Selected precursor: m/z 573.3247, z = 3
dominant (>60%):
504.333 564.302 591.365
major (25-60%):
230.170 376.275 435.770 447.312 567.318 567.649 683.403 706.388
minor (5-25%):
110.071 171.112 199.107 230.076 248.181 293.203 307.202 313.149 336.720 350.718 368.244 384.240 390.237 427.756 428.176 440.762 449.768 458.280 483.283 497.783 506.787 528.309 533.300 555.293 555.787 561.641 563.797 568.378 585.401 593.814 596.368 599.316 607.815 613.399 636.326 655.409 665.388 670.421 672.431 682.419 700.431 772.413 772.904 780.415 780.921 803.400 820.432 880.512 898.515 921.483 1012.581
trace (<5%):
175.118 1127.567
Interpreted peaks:
376.275: y(1)
447.312: y(2)
504.333: y(3)
591.365: y(4)
706.388: y(5)
820.432: y(6)
921.483: y(7)
613.399: b(4)
307.202: b(4)^2+
700.431: b(5)
350.718: b(5)^2+
449.768: b(7)^2+
1012.581: b(8)
506.787: b(8)^2+
564.302: b(9)^2+
607.815: b(10)^2+
636.326: b(11)^2+
803.400: y(6)-17
483.283: b(3)-17
596.368: b(4)-17
682.419: b(5)-18
683.403: b(5)-17
390.237: b(6)-18^2+
880.512: b(7)-18
440.762: b(7)-18^2+
497.783: b(8)-18^2+
555.293: b(9)-18^2+
555.787: b(9)-17^2+
585.401: a(4)
672.431: a(5)
567.318: p-18^3+
567.649: p-17^3+
171.112: int. GL
199.107: int. PT
230.076: int. ND
313.149: int. PTN
428.176: int. PTND
230.170: whole tag
Putative IDs:
1) (tmt)-RGGLSPTNDSGAK(tmt) (confidence 99%)
PTMs: a TMT 6/10/11-plex tag on the N-terminus and a TMT 6/10/11-plex tag on K13
Molecular formula: C66[13C]8H126N20[15N]2O24
Theoretical neutral mass: 1716.9524 Da
Precursor error: -0.1 ppm
Intensity explained: 77%
Measured neutral mass: 1716.952 Da
Residues whose order the peaks leave open: R1-L4

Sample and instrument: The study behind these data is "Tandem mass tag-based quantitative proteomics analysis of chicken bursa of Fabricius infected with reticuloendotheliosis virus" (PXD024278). Organism of origin: Gallus gallus. Protease used: trypsin. Measured on Q Exactive Plus (HCD).